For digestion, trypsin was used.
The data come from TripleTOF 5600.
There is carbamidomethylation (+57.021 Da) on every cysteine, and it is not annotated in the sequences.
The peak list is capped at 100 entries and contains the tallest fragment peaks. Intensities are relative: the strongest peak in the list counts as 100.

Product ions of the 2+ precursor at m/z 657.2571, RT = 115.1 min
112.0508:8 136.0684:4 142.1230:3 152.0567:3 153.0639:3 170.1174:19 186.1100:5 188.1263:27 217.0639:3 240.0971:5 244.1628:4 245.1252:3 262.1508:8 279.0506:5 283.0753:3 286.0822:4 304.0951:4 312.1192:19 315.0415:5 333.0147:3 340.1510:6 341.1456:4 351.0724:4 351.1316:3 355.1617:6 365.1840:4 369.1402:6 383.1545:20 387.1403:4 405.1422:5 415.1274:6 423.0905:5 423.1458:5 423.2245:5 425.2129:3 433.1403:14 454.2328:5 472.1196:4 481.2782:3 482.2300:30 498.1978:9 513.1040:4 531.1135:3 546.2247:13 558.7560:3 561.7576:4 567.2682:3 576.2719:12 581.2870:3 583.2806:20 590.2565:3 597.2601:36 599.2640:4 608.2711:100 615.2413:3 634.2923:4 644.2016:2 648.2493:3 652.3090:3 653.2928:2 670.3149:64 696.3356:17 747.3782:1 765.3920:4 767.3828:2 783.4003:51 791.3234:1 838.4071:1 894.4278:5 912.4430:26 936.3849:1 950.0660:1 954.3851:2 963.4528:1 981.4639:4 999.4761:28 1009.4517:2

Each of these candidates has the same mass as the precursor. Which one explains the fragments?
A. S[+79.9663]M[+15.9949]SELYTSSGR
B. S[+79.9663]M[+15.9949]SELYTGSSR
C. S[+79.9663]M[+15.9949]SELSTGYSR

C
Matching b and y ions: 7 for A, 8 for B and 11 for C.

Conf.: confident
Fragment matches: {"217.06": "b2-H3PO4", "245.13": "y2-NH3", "262.15": "y2", "304.10": "b3-H3PO4", "315.04": "b2", "425.21": "y3", "433.14": "b4-H3PO4", "482.23": "y4", "513.10": "b4-H2O", "531.11": "b4", "546.22": "b5-H3PO4", "583.28": "y5", "608.27": "precursor-H3PO4++", "644.20": "b5", "648.25": "precursor-H2O++", "652.31": "y6-H2O", "653.29": "y6-NH3", "670.31": "y6", "765.39": "y7-H2O", "783.40": "y7", "791.32": "b8-H3PO4", "894.43": "y8-H2O", "912.44": "y8", "954.39": "b9-H3PO4", "981.46": "y9-H2O", "999.48": "y9"}